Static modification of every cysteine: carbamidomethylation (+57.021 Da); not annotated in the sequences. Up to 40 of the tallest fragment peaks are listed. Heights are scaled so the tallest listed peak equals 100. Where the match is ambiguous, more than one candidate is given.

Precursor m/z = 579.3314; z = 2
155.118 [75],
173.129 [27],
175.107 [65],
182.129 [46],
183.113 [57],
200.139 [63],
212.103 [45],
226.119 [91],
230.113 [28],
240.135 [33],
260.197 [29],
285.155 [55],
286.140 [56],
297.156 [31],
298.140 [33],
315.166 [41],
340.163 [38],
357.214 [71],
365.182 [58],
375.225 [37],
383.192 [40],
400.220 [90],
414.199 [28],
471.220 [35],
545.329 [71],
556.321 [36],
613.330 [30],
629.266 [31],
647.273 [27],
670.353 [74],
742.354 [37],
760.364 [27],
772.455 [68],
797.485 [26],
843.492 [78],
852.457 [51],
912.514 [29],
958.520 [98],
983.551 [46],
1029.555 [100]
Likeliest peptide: KADAGGLGIS[+27.9949]IK, 0.90
Elemental formula: C50H88N14O17 | Calculated mass: 1156.6452 Da | Precursor error: +2.6 ppm | Intensity explained: 52% | Cleavages seen: 8 of 11 | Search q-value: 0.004 | From protein: Alpha-1-syntrophin (Snta1, Q61234) | Organism: Mus musculus
Matched peaks: b2-H2O 182.129 | b2-NH3 183.113 | b2 200.139 | y2 260.197 | int. GGLG 285.155 | int. GIS[+27.9949] 286.140 | b3-H2O 297.156 | b3-NH3 298.140 | b3 315.166 | y3-H2O 357.214 | y3 375.225 | y5 545.329 | b7 613.330 | b8 670.353 | y8 772.455 | y9 843.492 | y10 958.520 | y11 1029.555

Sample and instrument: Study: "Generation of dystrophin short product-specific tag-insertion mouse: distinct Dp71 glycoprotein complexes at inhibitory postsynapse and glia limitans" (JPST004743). This sample is of Mus musculus origin. The protein sample was treated with trypsin for digestion. The instrument was Q Exactive, and the fragmentation method was HCD.